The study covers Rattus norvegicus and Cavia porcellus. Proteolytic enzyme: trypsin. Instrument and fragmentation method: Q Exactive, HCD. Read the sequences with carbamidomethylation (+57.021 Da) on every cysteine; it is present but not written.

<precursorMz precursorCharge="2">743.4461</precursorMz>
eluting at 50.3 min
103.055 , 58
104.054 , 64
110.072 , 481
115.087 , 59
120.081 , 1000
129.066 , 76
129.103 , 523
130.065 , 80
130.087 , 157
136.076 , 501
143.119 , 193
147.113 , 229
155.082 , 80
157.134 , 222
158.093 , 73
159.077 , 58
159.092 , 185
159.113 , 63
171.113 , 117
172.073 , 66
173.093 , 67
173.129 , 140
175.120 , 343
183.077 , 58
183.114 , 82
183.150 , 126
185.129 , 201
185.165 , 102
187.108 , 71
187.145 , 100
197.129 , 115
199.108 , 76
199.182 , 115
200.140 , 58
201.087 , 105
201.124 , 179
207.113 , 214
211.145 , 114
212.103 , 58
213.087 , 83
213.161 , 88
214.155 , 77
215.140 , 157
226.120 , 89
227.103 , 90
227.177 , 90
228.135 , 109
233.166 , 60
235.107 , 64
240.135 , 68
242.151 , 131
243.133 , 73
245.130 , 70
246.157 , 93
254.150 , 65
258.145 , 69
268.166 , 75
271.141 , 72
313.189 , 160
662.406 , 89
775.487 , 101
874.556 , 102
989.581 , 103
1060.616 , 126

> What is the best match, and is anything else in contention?
ALQLADVIVLFGAR, very strong

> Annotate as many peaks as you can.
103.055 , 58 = ?
104.054 , 64 = ?
110.072 , 481 = ?
115.087 , 59 = ?
120.081 , 1000 = F immonium
129.066 , 76 = ?
129.103 , 523 = ?
130.065 , 80 = ?
130.087 , 157 = ?
136.076 , 501 = ?
143.119 , 193 = ?
147.113 , 229 = ?
155.082 , 80 = ?
157.134 , 222 = a2
158.093 , 73 = y1-NH3
159.077 , 58 = ?
159.092 , 185 = ?
159.113 , 63 = ?
171.113 , 117 = ?
172.073 , 66 = ?
173.093 , 67 = ?
173.129 , 140 = ?
175.120 , 343 = y1
183.077 , 58 = ?
183.114 , 82 = ?
183.150 , 126 = ?
185.129 , 201 = b2
185.165 , 102 = ?
187.108 , 71 = ?
187.145 , 100 = ?
197.129 , 115 = ?
199.108 , 76 = ?
199.182 , 115 = ?
200.140 , 58 = ?
201.087 , 105 = ?
201.124 , 179 = ?
207.113 , 214 = ?
211.145 , 114 = ?
212.103 , 58 = ?
213.087 , 83 = ?
213.161 , 88 = ?
214.155 , 77 = ?
215.140 , 157 = ?
226.120 , 89 = ?
227.103 , 90 = ?
227.177 , 90 = ?
228.135 , 109 = ?
233.166 , 60 = ?
235.107 , 64 = ?
240.135 , 68 = ?
242.151 , 131 = ?
243.133 , 73 = ?
245.130 , 70 = ?
246.157 , 93 = y2
254.150 , 65 = ?
258.145 , 69 = ?
268.166 , 75 = ?
271.141 , 72 = ?
313.189 , 160 = b3
662.406 , 89 = y6
775.487 , 101 = y7
874.556 , 102 = y8
989.581 , 103 = y9
1060.616 , 126 = y10